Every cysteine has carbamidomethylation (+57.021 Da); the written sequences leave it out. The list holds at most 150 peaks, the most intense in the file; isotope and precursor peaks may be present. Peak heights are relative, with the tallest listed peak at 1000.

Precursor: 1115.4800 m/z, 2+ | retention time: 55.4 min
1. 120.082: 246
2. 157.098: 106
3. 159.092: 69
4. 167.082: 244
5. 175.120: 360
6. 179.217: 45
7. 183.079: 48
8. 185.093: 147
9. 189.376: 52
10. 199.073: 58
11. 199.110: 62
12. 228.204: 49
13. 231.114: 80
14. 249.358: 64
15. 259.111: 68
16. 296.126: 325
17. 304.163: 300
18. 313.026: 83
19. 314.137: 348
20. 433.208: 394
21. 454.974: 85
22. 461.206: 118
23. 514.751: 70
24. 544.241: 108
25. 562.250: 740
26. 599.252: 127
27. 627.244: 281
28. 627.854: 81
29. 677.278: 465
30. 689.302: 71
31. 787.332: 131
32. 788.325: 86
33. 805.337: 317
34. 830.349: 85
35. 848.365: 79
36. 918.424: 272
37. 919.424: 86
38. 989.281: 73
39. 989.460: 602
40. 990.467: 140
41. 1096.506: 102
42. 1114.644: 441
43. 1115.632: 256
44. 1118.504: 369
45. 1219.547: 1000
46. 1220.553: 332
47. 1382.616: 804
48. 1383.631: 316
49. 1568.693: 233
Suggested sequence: PSEFSNWYTEALQDEEER (0.90)
Elemental formula: C97H136N24O37 | Monoisotopic mass: 2228.9498 Da | Source protein: Melanoma-associated antigen B10 (MAGEB10, Q96LZ2) | Position in protein: 300-317 | Organism: Homo sapiens | Stretches of unproven order: P1-S2, S5-N6
Peak labels: 1219.547 y10, 1382.616 y11, 562.250 y4, 989.460 y8, 677.278 y5, 433.208 y3, 1118.504 y9, 175.120 y1, 314.137 b3, 1220.553 y10 iso1, 296.126 b3-18, 805.337 y6, 304.163 y2, 918.424 y7, 120.082 imm F, 167.082 b2-18, 1568.693 y12, 185.093 b2, 990.467 y8 iso1, 787.332 y6-18, 461.206 b4, 544.241 y4-18, 157.098 a2, 919.424 y7 iso1, 830.349 b7-18, 848.365 b7, 159.092 imm W

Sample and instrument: The sample originates from Homo sapiens. The technique used to fragment the peptides was HCD.